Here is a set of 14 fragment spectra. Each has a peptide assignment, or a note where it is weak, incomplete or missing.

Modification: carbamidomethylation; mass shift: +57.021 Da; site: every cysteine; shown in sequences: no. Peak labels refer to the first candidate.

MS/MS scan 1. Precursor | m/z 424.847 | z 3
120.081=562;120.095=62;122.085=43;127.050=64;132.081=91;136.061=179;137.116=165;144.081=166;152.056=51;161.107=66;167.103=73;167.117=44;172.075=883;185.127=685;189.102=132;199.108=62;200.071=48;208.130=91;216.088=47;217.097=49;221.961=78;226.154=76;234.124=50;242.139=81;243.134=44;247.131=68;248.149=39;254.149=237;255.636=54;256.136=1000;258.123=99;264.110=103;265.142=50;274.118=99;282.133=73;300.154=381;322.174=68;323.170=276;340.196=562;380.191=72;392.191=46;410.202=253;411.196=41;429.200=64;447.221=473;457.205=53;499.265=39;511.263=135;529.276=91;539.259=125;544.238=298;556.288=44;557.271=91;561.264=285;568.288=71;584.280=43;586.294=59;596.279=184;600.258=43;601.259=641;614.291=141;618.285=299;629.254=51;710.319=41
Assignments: 185.127 y1 +R(+10); 300.154 y2 +D; 447.221 y3 +F; 561.264 y4 +N; 618.285 y5 +G; 254.149 b2 +R(+10)S; 167.117 y1-H2O; 544.238 y4-NH3; 601.259 y5-NH3; 323.170 b3-H3PO4; 410.202 b4-H3PO4; 557.271 b5-H3PO4; 614.291 b6-H3PO4; 226.154 a2; 392.191 parent-H3PO4 3+; 172.075 internal GN; 120.081 imm(F)
Candidate sequences: {"R(+10)SS(ph)SFGNFDR(+10)": 0.60, "R(+10)SSS(ph)FGNFDR(+10)": 0.30, "R(+10)S(ph)SSFGNFDR(+10)": 0.05}
The site of the modification is ambiguous.

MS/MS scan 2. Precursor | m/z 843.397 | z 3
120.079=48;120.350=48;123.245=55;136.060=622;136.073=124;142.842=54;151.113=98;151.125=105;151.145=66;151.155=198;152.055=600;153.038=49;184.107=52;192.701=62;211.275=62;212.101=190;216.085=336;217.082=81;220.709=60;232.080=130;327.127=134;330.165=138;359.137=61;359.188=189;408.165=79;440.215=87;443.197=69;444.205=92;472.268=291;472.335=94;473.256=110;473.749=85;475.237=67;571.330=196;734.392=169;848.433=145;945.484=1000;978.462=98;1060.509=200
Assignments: none
Candidate sequences: no reliable match

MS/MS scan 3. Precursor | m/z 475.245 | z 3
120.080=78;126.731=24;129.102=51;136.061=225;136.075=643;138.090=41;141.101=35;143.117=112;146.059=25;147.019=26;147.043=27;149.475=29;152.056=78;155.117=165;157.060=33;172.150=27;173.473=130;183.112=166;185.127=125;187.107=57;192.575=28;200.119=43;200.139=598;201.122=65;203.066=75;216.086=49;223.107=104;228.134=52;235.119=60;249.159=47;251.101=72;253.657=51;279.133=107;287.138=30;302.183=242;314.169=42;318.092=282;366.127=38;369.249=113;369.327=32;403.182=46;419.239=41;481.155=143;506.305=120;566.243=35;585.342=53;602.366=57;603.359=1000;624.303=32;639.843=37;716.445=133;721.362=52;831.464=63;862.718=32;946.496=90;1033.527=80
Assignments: 185.127 y1 +R(+10); 369.249 y3 +AL; 506.305 y4 +H; 253.657 y4 2+; 603.359 y5 +P; 302.183 y5 2+; 716.445 y6 +I; 831.464 y7 +D; 946.496 y8 +D; 1033.527 y9 +S; 228.134 b2 +NL; 200.139 a2; 203.066 internal SD; 223.107 internal YS-CO; 235.119 internal PH; 251.101 internal YS; 318.092 internal SDD; 366.127 internal YSD; 419.239 internal IPHA; 481.155 internal YSDD; 136.075 imm(Y)
Candidate sequences: {"NLYSDDIPHALR(+10)": 0.99}
Calculated mass: 1422.7131 Da; Bonds covered: 9 of 11

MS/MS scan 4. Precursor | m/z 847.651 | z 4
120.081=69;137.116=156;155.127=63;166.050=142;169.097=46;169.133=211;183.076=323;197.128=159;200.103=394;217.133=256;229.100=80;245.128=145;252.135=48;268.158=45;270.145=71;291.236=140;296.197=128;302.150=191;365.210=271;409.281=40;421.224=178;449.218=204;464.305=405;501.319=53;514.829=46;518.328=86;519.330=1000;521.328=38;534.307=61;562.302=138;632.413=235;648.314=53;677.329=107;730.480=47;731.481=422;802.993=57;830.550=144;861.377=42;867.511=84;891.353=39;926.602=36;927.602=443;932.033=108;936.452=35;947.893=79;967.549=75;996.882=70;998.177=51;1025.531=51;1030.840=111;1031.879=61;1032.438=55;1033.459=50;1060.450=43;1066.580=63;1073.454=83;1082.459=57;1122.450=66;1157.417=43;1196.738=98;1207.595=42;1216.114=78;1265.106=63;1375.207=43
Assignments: 155.127 y1 +K(+8); 291.236 y2 +K(+8); 519.330 y4 +PM; 632.413 y5 +I; 731.481 y6 +V; 830.550 y7 +V; 927.602 y8 +P; 464.305 y8 2+; 514.829 y9 2+ +T; 1196.738 y11 +PA; 802.993 y14 2+ +ER(+10)I; 867.511 y15 2+ +E; 932.033 y16 2+ +E; 967.549 y17 2+ +A; 200.103 b2 +AQ; 648.314 b6; 137.116 y1-H2O; 501.319 y4-H2O; 1066.580 y19-H3PO4 2+; 1207.595 y21-H3PO4 2+; 1265.106 y22-H3PO4 2+; 183.076 b2-NH3; 169.097 internal PA; 169.133 internal PV-CO; 197.128 internal PV; 217.133 internal PF-CO; 229.100 internal PM; 245.128 internal PF; 252.135 internal PAT-H2O; 268.158 internal MK(+8); 270.145 internal PAT; 296.197 internal PVV; 302.150 internal PFG; 365.210 internal PMK(+8); 409.281 internal PVVI; 449.218 internal PFGF; 562.302 internal PFGFI; 677.329 internal PFGFID; 120.081 imm(F)
Candidate sequences: {"AQPFGFIDS(ph)DT(ph)DAEEER(+10)IPATPVVIPMK(+8)K(+8)": 0.99}
Calculated mass: 3386.5757 Da; Bonds covered: 15 of 28

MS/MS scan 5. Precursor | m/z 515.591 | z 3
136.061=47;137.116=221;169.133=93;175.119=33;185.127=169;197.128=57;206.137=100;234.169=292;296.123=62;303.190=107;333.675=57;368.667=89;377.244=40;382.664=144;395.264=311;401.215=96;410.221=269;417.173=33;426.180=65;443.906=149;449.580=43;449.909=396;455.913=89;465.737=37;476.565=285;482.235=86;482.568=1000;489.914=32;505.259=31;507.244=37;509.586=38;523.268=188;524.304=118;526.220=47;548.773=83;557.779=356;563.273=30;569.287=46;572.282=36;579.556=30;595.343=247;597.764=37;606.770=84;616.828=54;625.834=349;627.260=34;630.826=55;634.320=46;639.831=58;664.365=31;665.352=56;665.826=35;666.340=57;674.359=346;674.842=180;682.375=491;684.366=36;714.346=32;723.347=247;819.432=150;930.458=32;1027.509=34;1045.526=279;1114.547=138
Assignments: 185.127 y1 +R(+10); 395.264 y3 +PI; 524.304 y4 +E; 595.343 y5 +A; 682.375 y6 +S; 819.432 y7 +H; 410.221 y7 2+; 1045.526 y9 +PE; 523.268 y9 2+; 606.770 y10 2+ +S(ph); 723.347 y12 2+ +PK(+8); 482.568 y12 3+; 197.128 b2 +VP; 664.365 y6-H2O; 665.352 y6-NH3; 401.215 y7-H2O 2+; 930.458 y8-H2O; 465.737 y8-H2O 2+; 1027.509 y9-H2O; 1114.547 y10-H3PO4; 557.779 y10-H3PO4 2+; 597.764 y10-H2O 2+; 625.834 y11-H3PO4 2+; 674.359 y12-H3PO4 2+; 714.346 y12-H2O 2+; 169.133 a2; 509.586 parent-H2O 3+; 234.169 internal PK(+8); 627.260 internal PK(+8)S(ph)PE
Candidate sequences: {"VPK(+8)S(ph)PEHSAEPIR(+10)": 0.99}
Calculated mass: 1543.7515 Da; Bonds covered: 10 of 12

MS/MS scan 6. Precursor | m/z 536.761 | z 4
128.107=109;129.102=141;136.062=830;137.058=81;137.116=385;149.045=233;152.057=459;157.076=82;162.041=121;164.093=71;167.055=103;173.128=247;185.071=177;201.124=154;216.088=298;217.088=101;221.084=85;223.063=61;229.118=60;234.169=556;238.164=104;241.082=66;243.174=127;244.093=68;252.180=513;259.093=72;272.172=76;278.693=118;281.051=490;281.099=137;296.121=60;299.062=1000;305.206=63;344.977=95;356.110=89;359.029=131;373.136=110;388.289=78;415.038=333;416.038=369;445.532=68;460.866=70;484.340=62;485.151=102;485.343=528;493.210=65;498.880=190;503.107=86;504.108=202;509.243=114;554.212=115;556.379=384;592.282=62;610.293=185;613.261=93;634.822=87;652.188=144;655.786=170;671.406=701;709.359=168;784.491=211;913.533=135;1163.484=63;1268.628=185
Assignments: 252.180 y2 +PK(+8); 388.289 y3 +K(+8); 485.343 y4 +P; 243.174 y4 2+; 556.379 y5 +A; 278.693 y5 2+; 671.406 y6 +D; 784.491 y7 +I; 913.533 y8 +E; 201.124 b2 +VT; 709.359 b6; 137.116 y1-H2O; 234.169 y2-H2O; 173.128 a2; 305.206 internal APK(+8); 373.136 internal NEE; 509.243 internal K(+8)NEE; 652.188 internal PS(ph)EEE
Candidate sequences: {"VTK(+8)NEEPS(ph)EEEIDAPK(+8)PK(+8)": 0.99}
Calculated mass: 2143.0148 Da; Bonds covered: 9 of 17

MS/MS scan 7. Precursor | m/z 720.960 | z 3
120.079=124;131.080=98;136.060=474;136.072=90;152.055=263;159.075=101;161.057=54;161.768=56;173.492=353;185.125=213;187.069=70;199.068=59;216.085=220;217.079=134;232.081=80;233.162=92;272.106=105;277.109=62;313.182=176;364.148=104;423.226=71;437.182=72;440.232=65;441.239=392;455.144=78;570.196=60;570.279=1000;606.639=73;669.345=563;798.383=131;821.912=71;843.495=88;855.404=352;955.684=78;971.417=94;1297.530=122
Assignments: 185.125 y1 +R(+10); 313.182 y2 +Q; 441.239 y3 +Q; 570.279 y4 +E; 669.345 y5 +V; 798.383 y6 +E; 855.404 y7 +G; 159.075 b2 +AS; 423.226 y3-H2O; 1297.530 y11-H3PO4; 272.106 b3-H2O; 131.080 a2; 187.069 internal GE; 199.068 internal SE-H2O; 217.079 internal SE; 364.148 internal SEF; 120.079 imm(F)
Candidate sequences: {"ASMSEFLES(ph)EDGEVEQQR(+10)": 0.65, "ASMS(ph)EFLESEDGEVEQQR(+10)": 0.25, "AS(ph)MSEFLESEDGEVEQQR(+10)": 0.05}
The site of the modification is ambiguous.

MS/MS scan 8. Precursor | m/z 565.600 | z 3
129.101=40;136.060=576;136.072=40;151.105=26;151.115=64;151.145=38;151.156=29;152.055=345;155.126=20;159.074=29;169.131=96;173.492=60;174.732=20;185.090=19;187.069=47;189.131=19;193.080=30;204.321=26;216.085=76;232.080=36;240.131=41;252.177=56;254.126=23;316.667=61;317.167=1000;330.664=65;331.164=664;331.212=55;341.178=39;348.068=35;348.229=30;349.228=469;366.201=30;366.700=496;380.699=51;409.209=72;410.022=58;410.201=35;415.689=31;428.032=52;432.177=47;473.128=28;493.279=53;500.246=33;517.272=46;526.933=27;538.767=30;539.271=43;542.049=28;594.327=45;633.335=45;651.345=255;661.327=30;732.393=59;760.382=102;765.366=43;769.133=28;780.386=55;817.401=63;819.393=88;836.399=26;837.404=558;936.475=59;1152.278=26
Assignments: 155.126 y1 +K(+8); 252.177 y2 +P; 349.228 y3 +P; 493.279 y5 +GS; 594.327 y6 +T; 651.345 y7 +G; 780.386 y8 +E; 837.404 y9 +G; 936.475 y10 +V; 517.272 y11 2+ +P; 341.178 b3 +SR(+10)S; 331.212 y3-H2O; 633.335 y7-H2O; 317.167 y7-H2O 2+; 819.393 y9-H2O; 410.201 y9-H2O 2+; 661.327 b7-H3PO4; 331.164 b7-H3PO4 2+; 760.382 b8-H3PO4; 380.699 b8-H3PO4 2+; 817.401 b9-H3PO4; 409.209 b9-H3PO4 2+; 159.074 internal GT; 185.090 internal SP; 187.069 internal GE
Candidate sequences: {"SR(+10)SPGS(ph)PVGEGTGSPPK(+8)": 0.90, "SR(+10)S(ph)PGSPVGEGTGSPPK(+8)": 0.05}
The site of the modification is ambiguous.
Calculated mass: 1693.7791 Da; Bonds covered: 11 of 16

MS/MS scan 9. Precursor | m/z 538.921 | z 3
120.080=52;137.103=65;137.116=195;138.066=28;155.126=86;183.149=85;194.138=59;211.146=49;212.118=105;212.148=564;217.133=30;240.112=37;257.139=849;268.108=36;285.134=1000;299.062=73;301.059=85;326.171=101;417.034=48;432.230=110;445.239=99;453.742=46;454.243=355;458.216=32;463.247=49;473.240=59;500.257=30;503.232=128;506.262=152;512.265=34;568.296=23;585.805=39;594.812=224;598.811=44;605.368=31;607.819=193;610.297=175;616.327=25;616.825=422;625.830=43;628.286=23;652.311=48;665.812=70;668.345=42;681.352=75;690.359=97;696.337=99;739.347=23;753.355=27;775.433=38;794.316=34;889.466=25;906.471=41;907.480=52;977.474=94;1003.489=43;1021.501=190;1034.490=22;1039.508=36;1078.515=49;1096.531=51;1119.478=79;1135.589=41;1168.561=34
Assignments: 155.126 y1 +K(+8); 212.148 y2 +G; 458.216 y4 +MD; 503.232 y8 2+; 665.812 y11 2+ +PLD; 739.347 y12 2+ +F; 285.134 b2 +HF; 610.297 b5 +PLD; 137.116 y1-H2O; 194.138 y2-H2O; 628.286 y6-H3PO4; 907.480 y8-H3PO4; 454.243 y8-H3PO4 2+; 1135.589 y10-H3PO4; 568.296 y10-H3PO4 2+; 616.825 y11-H3PO4 2+; 690.359 y12-H3PO4 2+; 257.139 a2; 506.262 parent-H3PO4 3+; 183.149 internal PL-CO; 211.146 internal PL; 326.171 internal PLD; 473.240 internal FPLD; 605.368 internal PLDLR(+10); 120.080 imm(F)
Candidate sequences: {"HFPLDLR(+10)TS(ph)MDGK(+8)": 0.75, "HFPLDLR(+10)T(ph)SMDGK(+8)": 0.20}
The site of the modification is ambiguous.

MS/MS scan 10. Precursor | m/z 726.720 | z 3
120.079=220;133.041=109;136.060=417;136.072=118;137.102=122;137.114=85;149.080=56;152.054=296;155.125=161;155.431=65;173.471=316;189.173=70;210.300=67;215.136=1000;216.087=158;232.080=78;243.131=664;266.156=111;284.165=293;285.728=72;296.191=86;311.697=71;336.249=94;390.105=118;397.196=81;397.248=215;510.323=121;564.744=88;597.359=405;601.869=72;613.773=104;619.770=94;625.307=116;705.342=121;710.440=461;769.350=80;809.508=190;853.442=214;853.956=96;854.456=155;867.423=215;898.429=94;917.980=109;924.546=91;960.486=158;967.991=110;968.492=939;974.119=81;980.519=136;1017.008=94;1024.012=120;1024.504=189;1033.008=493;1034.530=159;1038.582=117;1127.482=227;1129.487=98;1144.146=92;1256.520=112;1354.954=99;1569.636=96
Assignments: 155.125 y1 +K(+8); 284.165 y2 +E; 397.248 y3 +L; 510.323 y4 +L; 597.359 y5 +S; 710.440 y6 +L; 809.508 y7 +V; 924.546 y8 +D; 1038.582 y9 +N; 853.442 y14 2+; 917.980 y15 2+ +E; 968.492 y16 2+ +T; 1033.008 y17 2+ +E; 243.131 b2 +IE; 867.423 b7; 980.519 b8 +I; 137.114 y1-H2O; 266.156 y2-H2O; 705.342 y12-NH3 2+; 1024.012 y17-H2O 2+; 1024.504 y17-NH3 2+; 215.136 a2; 390.105 internal CND; 133.041 imm(C(cam)); 853.956 y14 2+ 13C; 854.456 y14 2+ 13C2
Candidate sequences: {"IETELR(+10)DICNDVLSLLEK(+8)": 0.99}
Calculated mass: 2177.1369 Da; Bonds covered: 15 of 17

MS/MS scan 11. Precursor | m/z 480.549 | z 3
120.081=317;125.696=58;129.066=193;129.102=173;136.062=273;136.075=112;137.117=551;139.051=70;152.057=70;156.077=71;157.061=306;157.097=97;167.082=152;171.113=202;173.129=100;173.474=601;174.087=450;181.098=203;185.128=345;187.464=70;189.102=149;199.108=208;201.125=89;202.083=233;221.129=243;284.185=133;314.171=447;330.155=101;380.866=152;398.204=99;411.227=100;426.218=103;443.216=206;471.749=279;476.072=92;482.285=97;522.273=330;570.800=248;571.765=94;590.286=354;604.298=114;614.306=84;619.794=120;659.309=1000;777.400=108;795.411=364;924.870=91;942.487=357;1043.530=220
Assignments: 185.128 y1 +R(+10); 314.171 y2 +E; 443.216 y3 +E; 590.286 y4 +F; 619.794 y9 2+; 202.083 b2 +NS; 659.309 y5-H3PO4; 330.155 y5-H3PO4 2+; 795.411 y6-H3PO4; 942.487 y7-H3PO4; 471.749 y7-H3PO4 2+; 1043.530 y8-H3PO4; 522.273 y8-H3PO4 2+; 570.800 y9-H3PO4 2+; 614.306 y10-H3PO4 2+; 174.087 a2; 171.113 internal PT-CO; 181.098 internal PT-H2O; 199.108 internal PT; 284.185 internal FK(+8); 482.285 internal PTFK(+8); 120.081 imm(F)
Candidate sequences: {"NSPTFK(+8)S(ph)FEER(+10)": 0.99}
Calculated mass: 1438.6249 Da; Bonds covered: 5 of 10

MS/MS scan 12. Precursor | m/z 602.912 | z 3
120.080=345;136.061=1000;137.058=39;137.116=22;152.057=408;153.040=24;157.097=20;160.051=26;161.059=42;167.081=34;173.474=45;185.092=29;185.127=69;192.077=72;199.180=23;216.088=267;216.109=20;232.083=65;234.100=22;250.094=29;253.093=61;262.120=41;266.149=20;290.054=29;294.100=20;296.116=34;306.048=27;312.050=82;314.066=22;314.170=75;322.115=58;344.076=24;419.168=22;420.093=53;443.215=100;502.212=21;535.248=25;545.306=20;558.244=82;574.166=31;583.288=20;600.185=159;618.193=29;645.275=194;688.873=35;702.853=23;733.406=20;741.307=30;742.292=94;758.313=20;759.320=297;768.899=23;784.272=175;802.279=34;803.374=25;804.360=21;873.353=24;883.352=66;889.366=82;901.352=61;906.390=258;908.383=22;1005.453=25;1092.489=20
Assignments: 185.127 y1 +R(+10); 314.170 y2 +E; 443.215 y3 +E; 558.244 y4 +D; 645.275 y5 +S; 759.320 y6 +N; 906.390 y7 +F; 1005.453 y8 +V; 1092.489 y9 +S; 253.093 b2 +DH; 420.093 b3 +S(ph); 618.193 b5 +PT; 802.279 b7 +PS; 901.352 b8 +V; 741.307 y6-H2O; 742.292 y6-NH3; 889.366 y7-NH3; 322.115 b3-H3PO4; 419.168 b4-H3PO4; 600.185 b5-H2O; 784.272 b7-H2O; 803.374 b8-H3PO4; 883.352 b8-H2O; 873.353 a8; 157.097 internal PS-CO; 167.081 internal PS-H2O; 185.092 internal PS; 262.120 internal FN; 120.080 imm(F)
Candidate sequences: {"DHS(ph)PTPSVFNSDEER(+10)": 0.99}
Calculated mass: 1805.7133 Da; Bonds covered: 12 of 14

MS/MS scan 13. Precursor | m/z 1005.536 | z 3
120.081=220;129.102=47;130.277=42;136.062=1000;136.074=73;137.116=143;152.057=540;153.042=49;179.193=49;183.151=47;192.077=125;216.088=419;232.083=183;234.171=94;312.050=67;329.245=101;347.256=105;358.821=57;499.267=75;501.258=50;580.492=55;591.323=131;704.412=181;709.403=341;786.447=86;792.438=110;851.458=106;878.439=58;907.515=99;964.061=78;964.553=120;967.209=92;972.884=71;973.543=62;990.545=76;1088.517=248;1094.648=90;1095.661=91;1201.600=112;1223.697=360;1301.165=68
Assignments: none
Candidate sequences: unassigned

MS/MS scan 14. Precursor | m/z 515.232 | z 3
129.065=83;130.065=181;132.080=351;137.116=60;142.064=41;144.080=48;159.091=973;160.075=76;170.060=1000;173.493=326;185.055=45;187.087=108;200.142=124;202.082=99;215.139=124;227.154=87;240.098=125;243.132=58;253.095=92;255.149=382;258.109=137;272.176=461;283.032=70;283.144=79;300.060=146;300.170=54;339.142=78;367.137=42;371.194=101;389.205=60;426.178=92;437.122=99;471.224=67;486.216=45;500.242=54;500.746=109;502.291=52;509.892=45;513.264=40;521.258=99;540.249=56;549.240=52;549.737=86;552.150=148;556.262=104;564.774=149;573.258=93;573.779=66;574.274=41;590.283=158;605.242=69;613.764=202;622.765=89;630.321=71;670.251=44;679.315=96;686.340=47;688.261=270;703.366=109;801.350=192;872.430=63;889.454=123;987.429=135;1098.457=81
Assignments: 300.060 y2 +NS(ph); 437.122 y3 +H; 552.150 y4 +D; 688.261 y5 +K(+8); 801.350 y6 +I; 987.429 y7 +W; 622.765 y9 2+ +EQ; 679.315 y10 2+ +I; 300.170 b2 +WI; 202.082 y2-H3PO4; 283.032 y2-NH3; 339.142 y3-H3PO4; 590.283 y5-H3PO4; 670.251 y5-H2O; 703.366 y6-H3PO4; 889.454 y7-H3PO4; 1098.457 y8-NH3; 549.240 y8-H2O 2+; 549.737 y8-NH3 2+; 573.779 y9-H3PO4 2+; 613.764 y9-H2O 2+; 630.321 y10-H3PO4 2+; 540.249 b4-NH3; 272.176 a2; 215.139 internal IE-CO; 240.098 internal EQ-H2O; 243.132 internal IE; 253.095 internal DH; 258.109 internal EQ; 367.137 internal DHN; 371.194 internal IEQ; 389.205 internal K(+8)DH; 502.291 internal IK(+8)DH; 159.091 imm(W); 574.274 y9-H3PO4 2+ 13C
Candidate sequences: {"WIEQWIK(+8)DHNS(ph)": 0.99}
Calculated mass: 1542.6748 Da; Bonds covered: 8 of 10

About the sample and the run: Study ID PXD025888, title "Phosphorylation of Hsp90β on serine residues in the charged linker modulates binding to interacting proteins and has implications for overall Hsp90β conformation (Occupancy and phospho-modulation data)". Sample source (organism): Homo sapiens. Recorded on Orbitrap Fusion.